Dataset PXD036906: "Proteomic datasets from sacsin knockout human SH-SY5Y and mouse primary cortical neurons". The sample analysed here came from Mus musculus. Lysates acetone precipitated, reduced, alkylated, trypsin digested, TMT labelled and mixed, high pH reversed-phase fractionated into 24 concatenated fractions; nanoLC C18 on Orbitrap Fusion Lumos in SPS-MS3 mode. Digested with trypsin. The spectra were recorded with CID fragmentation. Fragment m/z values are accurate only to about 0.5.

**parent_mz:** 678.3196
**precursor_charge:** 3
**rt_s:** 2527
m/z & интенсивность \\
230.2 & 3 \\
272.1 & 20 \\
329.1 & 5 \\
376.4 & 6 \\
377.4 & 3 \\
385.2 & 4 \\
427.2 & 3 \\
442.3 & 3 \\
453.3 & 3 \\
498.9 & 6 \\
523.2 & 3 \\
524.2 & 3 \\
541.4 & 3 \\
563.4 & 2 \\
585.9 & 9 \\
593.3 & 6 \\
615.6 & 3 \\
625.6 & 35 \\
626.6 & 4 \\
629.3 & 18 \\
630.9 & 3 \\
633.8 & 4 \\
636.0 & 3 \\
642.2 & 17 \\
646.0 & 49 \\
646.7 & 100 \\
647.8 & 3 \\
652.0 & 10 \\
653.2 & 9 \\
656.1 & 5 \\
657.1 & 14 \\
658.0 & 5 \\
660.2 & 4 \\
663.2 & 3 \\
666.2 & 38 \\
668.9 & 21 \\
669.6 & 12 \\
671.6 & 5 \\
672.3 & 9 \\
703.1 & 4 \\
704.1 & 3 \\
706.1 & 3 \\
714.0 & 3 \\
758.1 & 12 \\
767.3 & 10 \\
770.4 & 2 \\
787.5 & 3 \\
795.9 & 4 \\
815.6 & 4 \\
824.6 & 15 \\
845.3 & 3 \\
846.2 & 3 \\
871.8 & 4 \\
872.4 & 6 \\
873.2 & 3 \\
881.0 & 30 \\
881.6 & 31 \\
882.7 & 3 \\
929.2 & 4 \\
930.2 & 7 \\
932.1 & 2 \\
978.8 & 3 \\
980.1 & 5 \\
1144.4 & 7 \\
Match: [TMT6plex]-YSISSSC[Carbamidomethyl]SSSGDSGGLPR (0.99)
Modified residues: a TMT 6/10/11-plex tag on the N-terminus and carbamidomethylation on C7; Molecular formula: C79[13C]4H134N23[15N]O33S; Mass error: -0.0 ppm; Matched intensity: 23%; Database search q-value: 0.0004; Source protein: Adenylate cyclase type 9 (Adcy9, P51830); Residues: 48-65; Species: Mus musculus; Observed mass: 2031.937 Da
Fragment ions: 272.1 (y2+); 385.2 (y3+); 442.3 (y4+); 585.9 (y6+ or b9-H2O++); 593.3 (b3+); 629.3 (b10-H2O++); 633.8 (y13++); 672.3 (precursor-H2O+++); 758.1 (y8+); 767.3 (b5+); 824.6 (b15++); 845.3 (y9+); 881.6 (b16++)